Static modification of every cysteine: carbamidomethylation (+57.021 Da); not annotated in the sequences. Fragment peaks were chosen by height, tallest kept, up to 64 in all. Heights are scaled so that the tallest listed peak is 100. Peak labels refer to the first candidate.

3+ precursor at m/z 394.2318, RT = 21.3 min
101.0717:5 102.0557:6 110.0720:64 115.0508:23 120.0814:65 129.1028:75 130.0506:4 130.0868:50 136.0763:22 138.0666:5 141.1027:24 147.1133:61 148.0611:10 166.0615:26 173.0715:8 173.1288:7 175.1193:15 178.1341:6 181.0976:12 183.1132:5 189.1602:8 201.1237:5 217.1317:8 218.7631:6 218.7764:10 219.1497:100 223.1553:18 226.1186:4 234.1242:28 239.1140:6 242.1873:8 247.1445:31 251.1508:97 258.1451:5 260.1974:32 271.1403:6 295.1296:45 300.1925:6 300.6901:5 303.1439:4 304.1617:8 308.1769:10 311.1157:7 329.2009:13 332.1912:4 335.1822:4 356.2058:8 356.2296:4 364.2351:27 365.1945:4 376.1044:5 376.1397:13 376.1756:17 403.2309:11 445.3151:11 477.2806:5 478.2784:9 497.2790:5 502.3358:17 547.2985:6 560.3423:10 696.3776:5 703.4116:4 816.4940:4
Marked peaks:
- 251.15: b2+
- 129.10: y1-H2O+
- 110.07: Imm-H
- 147.11: y1+
- 130.09: y1-NH3+
- 260.20: y2+
- 364.24: b3+
- 223.16: a2+
- 502.34: y3+
- 478.28: b4+
- 242.19: y2-H2O+
- 547.30: b5-H2O+
- 703.41: y5+
- 365.19: int(HLN)
What it could be: {"LHLNSNK[GG]LK": "99%"}
Mods: a diglycine remnant of ubiquitin on K7
Formula: C51H89N17O15
Calculated monoisotopic mass: 1179.6724 Da
Share of listed intensity explained: 41%
Backbone bonds with an ion: 6 of 8
Residues whose order the peaks leave open: L1-H2, S5-N6

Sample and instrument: The sample under study is from Homo sapiens. Experimental condition: strain: U2OS; material: cells; treatment: MG132 (proteasome inhibitor); dose: 10 µM; time: 4 h; medium: DMEM with 10% fetal bovine serum; extract: diGly (K-ε-GG) antibody enrichment; fraction: pool P2. Proteins were proteolysed with trypsin. Fragment spectra were generated by HCD and measured on Q Exactive.